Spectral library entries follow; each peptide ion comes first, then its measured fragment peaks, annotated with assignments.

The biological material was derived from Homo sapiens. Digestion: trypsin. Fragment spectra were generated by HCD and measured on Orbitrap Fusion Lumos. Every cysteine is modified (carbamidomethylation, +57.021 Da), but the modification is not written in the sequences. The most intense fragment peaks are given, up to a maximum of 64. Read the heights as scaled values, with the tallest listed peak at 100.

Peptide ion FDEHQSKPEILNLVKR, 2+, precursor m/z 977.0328
-----
[155.08, 5]
[171.08, 13]
[175.12, 15] <y1>
[178.22, 10]
[226.12, 5]
[232.14, 4]
[266.12, 6] <HQ internal>
[267.11, 7] <EH internal>
[300.12, 4]
[303.21, 3] <y2>
[327.17, 3]
[395.17, 3] <EHQ internal>
[396.19, 4]
[458.31, 3]
[481.25, 5]
[493.24, 3]
[501.21, 11] <a4>
[509.24, 7]
[529.20, 15] <b4>
[546.23, 12]
[629.26, 3] <a5>
[629.41, 5] <y5>
[657.26, 22] <b5>
[657.32, 4]
[703.93, 3] <y12-H2O++>
[712.93, 4] <y12++>
[726.28, 4] <b6-H2O>
[742.49, 4] <y6>
[744.29, 11] <b6>
[763.94, 3]
[781.46, 13] <y13++>
[819.37, 6]
[836.98, 6] <y14-H2O++>
[837.48, 7] <y14-H2O++ M+1>
[845.98, 15] <y14++>
[855.58, 6] <y7>
[872.39, 17] <b7>
[899.48, 4]
[903.49, 3] <y15++>
[904.00, 4] <y15++ M+1>
[911.46, 3]
[912.49, 8]
[942.45, 8]
[959.52, 3]
[967.49, 6]
[968.02, 13] <parent-H2O++>
[968.51, 25] <parent-NH3++>
[1064.64, 4] <y9-NH3>
[1081.67, 100] <y9>
[1111.53, 3]
[1183.57, 14]
[1209.77, 15] <y10>
[1211.55, 3]
[1241.56, 13]
[1248.57, 3]
[1296.62, 4]
[1296.80, 41] <y11>
[1363.63, 5]
[1407.83, 4] <y12-NH3>
[1424.85, 17] <y12>
[1496.76, 6]
[1540.68, 3]
[1778.96, 4]
[1779.94, 3]
-----
Confidence in the match: 0.99

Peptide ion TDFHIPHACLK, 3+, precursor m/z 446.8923
-----
[120.08, 29] <immonium F>
[129.07, 10]
[129.10, 21] <y1-H2O>
[130.09, 10] <y1-NH3>
[136.08, 19]
[147.11, 15] <y1>
[169.10, 9]
[171.08, 23]
[175.12, 20]
[187.11, 69]
[189.09, 16] <a2>
[190.12, 7]
[201.12, 8]
[213.09, 15]
[214.12, 9]
[215.10, 24]
[217.08, 28] <b2>
[223.16, 27]
[233.13, 12]
[235.11, 7]
[235.12, 9]
[251.15, 17]
[257.14, 7]
[260.20, 7] <y2>
[261.12, 8]
[268.11, 8]
[272.17, 11]
[284.16, 21]
[285.13, 44]
[287.18, 7]
[288.20, 7]
[299.14, 7]
[314.67, 7] <y5++>
[329.15, 9]
[360.03, 8]
[361.03, 9]
[363.19, 15] <y6++>
[374.87, 9] <y9+++>
[376.15, 17]
[397.21, 8]
[398.22, 21] <FHI internal>
[400.16, 32] <DFH internal>
[418.21, 15]
[419.22, 26]
[428.21, 15]
[451.23, 32]
[466.19, 9] <PHAC internal>
[473.21, 7] <a4>
[488.26, 10] <y8++>
[491.27, 31] <y4>
[499.34, 8]
[501.21, 10] <b4>
[527.33, 15]
[564.31, 19]
[566.29, 61]
[579.27, 11] <PHACL internal>
[628.32, 17] <y5>
[679.33, 13]
[679.38, 47]
[697.32, 12]
[725.38, 100] <y6>
[776.36, 8]
[793.38, 42]
[838.46, 17] <y7>
-----
Confidence in the match: 0.99

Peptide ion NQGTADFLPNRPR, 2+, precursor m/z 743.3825
-----
[127.09, 15]
[129.10, 10]
[132.08, 18]
[155.08, 16]
[171.08, 13]
[173.13, 8]
[175.12, 17] <y1>
[201.12, 13]
[226.08, 21] <b2-NH3>
[226.12, 13]
[243.11, 33] <b2>
[244.17, 24]
[272.17, 25] <y2>
[283.10, 9] <b3-NH3>
[283.14, 10]
[299.17, 11]
[300.13, 8] <b3>
[320.19, 12]
[394.17, 14]
[401.18, 8] <b4>
[412.18, 13]
[430.25, 8]
[450.26, 100] <y7++>
[481.28, 12]
[482.28, 8]
[483.27, 7]
[500.29, 10]
[543.33, 13]
[587.24, 17] <b6>
[597.35, 7]
[622.34, 69]
[629.34, 32]
[639.37, 39] <y5>
[677.85, 7] <y12-NH3++>
[679.35, 10]
[686.86, 10]
[691.35, 10]
[698.33, 7]
[721.87, 8]
[725.86, 19]
[726.36, 20]
[734.38, 18] <parent-H2O++>
[734.87, 88] <parent-NH3++>
[735.43, 9] <y6-NH3>
[746.38, 8]
[752.45, 14] <y6>
[811.73, 10]
[812.07, 15]
[812.39, 9]
[882.50, 17] <y7-NH3>
[899.52, 45] <y7>
[978.55, 13]
[997.52, 13] <y8-NH3>
[1014.55, 9] <y8>
[1035.58, 11]
[1068.56, 12] <y9-NH3>
[1083.51, 9]
[1085.59, 8] <y9>
[1140.53, 11]
[1204.53, 9]
[1214.59, 11] <b11>
[1226.63, 23] <y11-NH3>
[1243.66, 17] <y11>
[1329.66, 9]
-----
Confidence in the match: 0.99